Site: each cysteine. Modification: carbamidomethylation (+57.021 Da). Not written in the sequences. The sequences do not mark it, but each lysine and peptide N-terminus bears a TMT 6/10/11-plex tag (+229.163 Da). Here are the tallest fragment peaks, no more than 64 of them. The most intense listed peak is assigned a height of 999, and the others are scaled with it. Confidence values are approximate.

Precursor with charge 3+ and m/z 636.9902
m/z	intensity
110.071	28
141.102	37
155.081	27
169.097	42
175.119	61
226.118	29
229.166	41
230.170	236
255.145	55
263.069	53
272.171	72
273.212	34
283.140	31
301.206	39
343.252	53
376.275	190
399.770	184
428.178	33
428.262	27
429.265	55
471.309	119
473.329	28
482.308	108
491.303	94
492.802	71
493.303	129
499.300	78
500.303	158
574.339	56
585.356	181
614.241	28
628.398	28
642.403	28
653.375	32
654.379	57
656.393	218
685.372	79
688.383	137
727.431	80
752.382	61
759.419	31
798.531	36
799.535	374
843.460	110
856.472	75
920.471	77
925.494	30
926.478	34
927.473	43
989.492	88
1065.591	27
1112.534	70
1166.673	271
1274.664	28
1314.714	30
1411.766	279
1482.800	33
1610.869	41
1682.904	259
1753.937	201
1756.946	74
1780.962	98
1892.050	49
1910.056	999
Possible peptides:
1. LQNAADM[Oxidation]PANM[Oxidation]DK: very strong, 99%
Modifications: oxidation on M7 and oxidation on M11
Chemical formula: C73[13C]8H135N19[15N]2O27S2
Bonds covered: 9 of 12
Measured neutral mass: 1907.949 Da
Peak annotations: 376.275 = y1 +K, 491.303 = y2 +D, 752.382 = y4 +NM[Oxidation], 920.471 = y6 +PA, 343.252 = b1 +L, 471.309 = b2 +Q, 585.356 = b3 +N, 656.393 = b4 +A, 727.431 = b5 +A, 989.492 = b7 +DM[Oxidation], 574.339 = y3-CH4SO, 688.383 = y4-CH4SO, 759.419 = y5-CH4SO, 856.472 = y6-CH4SO, 925.494 = b7-CH4SO, 628.398 = a4, 230.170 = tag ion

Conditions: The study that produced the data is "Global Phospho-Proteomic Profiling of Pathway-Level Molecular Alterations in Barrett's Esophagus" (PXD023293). The specimen is from Homo sapiens. Experimental condition: material: esophageal biopsy; multiplexed: Barrett's esophagus, paired adjacent normal and non-Barrett's control biopsies. Enzymatic digestion was performed using trypsin. Which instrument? Q Exactive HF-X. Processing: isotope clusters collapsed and converted to charge 1; other peaks left as measured.